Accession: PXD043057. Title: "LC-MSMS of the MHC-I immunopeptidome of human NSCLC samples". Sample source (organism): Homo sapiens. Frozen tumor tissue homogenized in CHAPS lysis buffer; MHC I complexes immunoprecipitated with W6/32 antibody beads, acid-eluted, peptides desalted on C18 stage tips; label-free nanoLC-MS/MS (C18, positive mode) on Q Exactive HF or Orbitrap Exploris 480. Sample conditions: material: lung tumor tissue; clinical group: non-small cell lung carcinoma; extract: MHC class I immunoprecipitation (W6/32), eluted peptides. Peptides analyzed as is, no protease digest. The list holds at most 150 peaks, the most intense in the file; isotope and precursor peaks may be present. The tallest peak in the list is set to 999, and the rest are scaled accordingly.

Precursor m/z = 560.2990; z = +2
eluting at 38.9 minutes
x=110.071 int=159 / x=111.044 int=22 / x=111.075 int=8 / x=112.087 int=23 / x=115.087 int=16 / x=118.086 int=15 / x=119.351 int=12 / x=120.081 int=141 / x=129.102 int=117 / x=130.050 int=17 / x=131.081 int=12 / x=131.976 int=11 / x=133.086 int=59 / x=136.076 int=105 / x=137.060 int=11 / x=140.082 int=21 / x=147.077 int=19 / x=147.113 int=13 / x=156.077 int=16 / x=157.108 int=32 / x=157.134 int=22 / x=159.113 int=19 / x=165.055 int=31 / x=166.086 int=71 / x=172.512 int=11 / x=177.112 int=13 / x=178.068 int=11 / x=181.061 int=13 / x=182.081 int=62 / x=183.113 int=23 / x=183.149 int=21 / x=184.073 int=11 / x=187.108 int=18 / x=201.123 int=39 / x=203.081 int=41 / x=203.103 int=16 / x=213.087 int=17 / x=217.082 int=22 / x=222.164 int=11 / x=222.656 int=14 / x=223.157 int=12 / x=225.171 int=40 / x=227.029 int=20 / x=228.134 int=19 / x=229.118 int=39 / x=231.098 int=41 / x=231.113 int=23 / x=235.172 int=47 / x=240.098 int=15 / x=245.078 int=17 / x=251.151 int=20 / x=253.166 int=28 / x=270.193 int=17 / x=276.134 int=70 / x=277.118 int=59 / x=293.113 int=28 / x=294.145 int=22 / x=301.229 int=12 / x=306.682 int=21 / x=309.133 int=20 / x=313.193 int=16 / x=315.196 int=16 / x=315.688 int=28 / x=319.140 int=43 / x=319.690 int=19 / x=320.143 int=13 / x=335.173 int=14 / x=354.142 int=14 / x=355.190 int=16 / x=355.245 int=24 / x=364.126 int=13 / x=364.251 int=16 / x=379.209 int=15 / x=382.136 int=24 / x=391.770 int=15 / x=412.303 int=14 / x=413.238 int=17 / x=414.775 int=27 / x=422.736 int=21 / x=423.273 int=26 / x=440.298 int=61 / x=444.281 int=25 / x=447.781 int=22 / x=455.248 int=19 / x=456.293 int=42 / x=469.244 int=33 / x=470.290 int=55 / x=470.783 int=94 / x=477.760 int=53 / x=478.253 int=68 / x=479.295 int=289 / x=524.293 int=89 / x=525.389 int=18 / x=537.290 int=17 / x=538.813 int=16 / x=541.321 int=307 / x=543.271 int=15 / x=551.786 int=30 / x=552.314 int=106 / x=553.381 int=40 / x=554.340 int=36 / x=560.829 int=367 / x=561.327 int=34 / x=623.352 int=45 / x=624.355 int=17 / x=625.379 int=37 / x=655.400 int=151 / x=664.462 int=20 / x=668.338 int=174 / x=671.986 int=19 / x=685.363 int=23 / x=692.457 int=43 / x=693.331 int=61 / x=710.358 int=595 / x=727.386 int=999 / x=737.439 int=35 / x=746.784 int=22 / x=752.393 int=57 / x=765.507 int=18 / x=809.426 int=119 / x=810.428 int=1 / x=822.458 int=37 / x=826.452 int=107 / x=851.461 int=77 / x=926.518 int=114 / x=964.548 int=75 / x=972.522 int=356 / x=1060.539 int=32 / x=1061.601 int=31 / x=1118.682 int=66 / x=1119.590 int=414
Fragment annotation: 166.086: y1, 294.145: y2, 270.193: b2, 541.321: b4, 306.682: b5++, 727.386: b6, 826.452: b7, 477.760: b8++, 276.134: y2-H2O, 277.118: y2-NH3, 253.166: b2-NH3, 524.293: b4-NH3, 710.358: b6-NH3, 355.190: b6-H2O++, 809.426: b7-NH3, 469.244: b8-NH3++, 551.786: parent-NH3++, 1119.590: parent, 112.087: Imm-R-NH3, 120.081: Imm-F, 810.428: b7-NH3 iso1
Leading candidate: RLRDADVQF
Estimated confidence: 0.99
Competing matches: none found
Elemental formula: C48H78N16O15 | Intensity explained: 41% | Bonds covered: 6 of 8 | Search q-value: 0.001 | Source protein: Nicotinate phosphoribosyltransferase (NAPRT, Q6XQN6) | Protein positions: 71-79 | Protein's organism: Homo sapiens | Measured neutral mass: 1118.583 Da | Stretches of unproven order: R1-L2, R3-D4
Looks chimeric with: RLVAIRTEY (2+), giving 182.081: y1, 440.298: b4, 553.381: b5, 752.393: y6, 851.461: y7, 964.548: y8